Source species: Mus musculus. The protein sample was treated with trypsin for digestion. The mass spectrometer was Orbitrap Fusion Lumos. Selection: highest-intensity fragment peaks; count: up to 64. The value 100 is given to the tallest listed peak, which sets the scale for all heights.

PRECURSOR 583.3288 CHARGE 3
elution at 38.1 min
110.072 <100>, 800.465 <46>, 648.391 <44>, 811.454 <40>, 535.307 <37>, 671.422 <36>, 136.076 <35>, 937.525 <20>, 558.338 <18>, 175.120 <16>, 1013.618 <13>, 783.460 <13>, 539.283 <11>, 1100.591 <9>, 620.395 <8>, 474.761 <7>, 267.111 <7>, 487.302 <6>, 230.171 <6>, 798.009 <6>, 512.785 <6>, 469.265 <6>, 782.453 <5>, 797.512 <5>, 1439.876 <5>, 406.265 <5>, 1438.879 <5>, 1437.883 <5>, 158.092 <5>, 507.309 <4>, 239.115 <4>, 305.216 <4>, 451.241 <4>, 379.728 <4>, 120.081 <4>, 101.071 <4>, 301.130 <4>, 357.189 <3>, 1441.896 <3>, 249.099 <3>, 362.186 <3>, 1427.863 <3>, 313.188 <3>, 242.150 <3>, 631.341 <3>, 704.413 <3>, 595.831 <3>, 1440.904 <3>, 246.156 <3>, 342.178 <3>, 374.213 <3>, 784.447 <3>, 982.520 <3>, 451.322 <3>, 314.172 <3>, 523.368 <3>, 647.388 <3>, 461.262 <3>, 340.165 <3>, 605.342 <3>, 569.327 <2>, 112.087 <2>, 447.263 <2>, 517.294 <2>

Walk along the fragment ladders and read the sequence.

Since the precursor at m/z 583.3288 has charge 3+, its neutral mass is 1746.965 Da.

In the y series, reading runs from the C-terminus and begins at water plus a proton (19.018):
y1 175.120: +156.102 = R
y2 246.156: +71.036 = A
y3 374.213: +128.057 = Q
y4 487.302: +113.089 = L/I
y5 558.338: +71.036 = A
y6 671.422: +113.084 = L/I
y7 800.465: +129.043 = E
y8 937.525: +137.060 = H
y9 1100.591: +163.066 = Y
From the final y ion to the full peptide (MH+): 647.38 = residues left unassigned

The b series is read from the N-terminus and starts from a proton (1.007):
b1 406.265: +405.258 = T with the terminal +304.21
b2 535.307: +129.042 = E
b3 648.391: +113.084 = L/I
b4 811.454: +163.063 = Y

The peptide assignment is (tmtpro)-TELYHELALQAR, for which the calculated mass is 1746.959 Da. The masses do not tell L from I, so that choice is not read from the ladders.

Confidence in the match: 0.99
Peak labels:
ion	m/z
immonium Q	101.071
immonium H	110.072
immonium R-NH3	112.087
immonium Y	136.076
y1-NH3	158.092
y1	175.120
int HE-CO	239.115
int LQ	242.150
y2	246.156
int HE-H2O	249.099
int HE	267.111
int YH	301.130
cleaved tag	305.216
int ALQ	313.188
int ELA	314.172
y3-NH3	357.189
y3	374.213
b1	406.265
y8(2+)	469.265
b5(2+)	474.761
y4	487.302
a2	507.309
b2-H2O	517.294
b2	535.307
b6(2+)	539.283
y5	558.338
a3	620.395
b8(2+)	631.341
b3	648.391
y6	671.422
y7-H2O	782.453
a4	783.460
y7	800.465
b4	811.454
y8	937.525
y9	1100.591